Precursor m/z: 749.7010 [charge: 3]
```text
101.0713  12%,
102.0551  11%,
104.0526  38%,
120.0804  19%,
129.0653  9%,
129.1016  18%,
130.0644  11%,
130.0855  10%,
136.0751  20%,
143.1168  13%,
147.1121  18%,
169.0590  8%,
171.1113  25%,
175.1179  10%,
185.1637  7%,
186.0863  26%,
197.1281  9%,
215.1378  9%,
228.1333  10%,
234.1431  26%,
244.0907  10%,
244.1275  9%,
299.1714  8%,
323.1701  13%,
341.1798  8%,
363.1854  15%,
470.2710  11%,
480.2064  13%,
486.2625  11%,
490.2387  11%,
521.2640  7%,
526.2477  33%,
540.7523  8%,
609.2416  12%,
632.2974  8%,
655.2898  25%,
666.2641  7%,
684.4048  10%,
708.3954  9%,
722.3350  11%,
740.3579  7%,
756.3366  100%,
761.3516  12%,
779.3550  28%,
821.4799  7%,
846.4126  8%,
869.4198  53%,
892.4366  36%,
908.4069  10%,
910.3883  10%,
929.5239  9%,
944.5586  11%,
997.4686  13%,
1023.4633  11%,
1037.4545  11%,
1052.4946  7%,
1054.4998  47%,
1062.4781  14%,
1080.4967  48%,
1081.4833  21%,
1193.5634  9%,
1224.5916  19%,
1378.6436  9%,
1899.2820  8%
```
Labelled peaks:
- y1 +K, 147.11
- y2 +S, 234.14
- y3 +E, 363.19
- y4 +Y, 526.25
- y5 +E, 655.29
- y6 +T, 756.34
- y7 +I, 869.42
- y8 +Q, 997.47
- y9 +G, 1054.50
- b2 +LG, 171.11
- b6, 521.26
- b8 +EE, 779.36
- b9 +I, 892.44
- b11 +MG, 1080.50
- y1-H2O, 129.10
- y1-NH3, 130.09
- y8-H2O^2, 490.24
- b7-H2O, 632.30
- b11-H2O, 1062.48
- a2, 143.12
- a11, 1052.49
- internal-GQ, 186.09
- internal-IT-H2O, 197.13
- internal-IT, 215.14
- internal-GLG, 228.13
- internal-LGQ, 299.17
- internal-PN[-17.0265]GVE, 480.21
- immonium Q, 101.07
- immonium E, 102.06
- immonium M, 104.05
- immonium Y, 136.08
Candidate sequences:
1) LGPN[-17.0265]GVEEIMGLGQITEYESK (prob. 70%)
2) anything else (prob. 30%)
Precursor neutral mass: 2246.081 Da

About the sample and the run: This sample is of Marchantia polymorpha origin. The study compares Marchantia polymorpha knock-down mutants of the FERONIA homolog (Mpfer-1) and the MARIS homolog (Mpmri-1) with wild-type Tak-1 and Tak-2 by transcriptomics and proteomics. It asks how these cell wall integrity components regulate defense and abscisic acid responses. Recorded for this sample: run type: fraction series; material: thallus with rhizoids; pooled conditions: Tak-1, Tak-2, Mpfer-1, Mpmri-1; extract: strong cation exchange fractionation; fraction: SCX fraction 7. Enzyme: trypsin. Setup: Q Exactive Plus, HCD.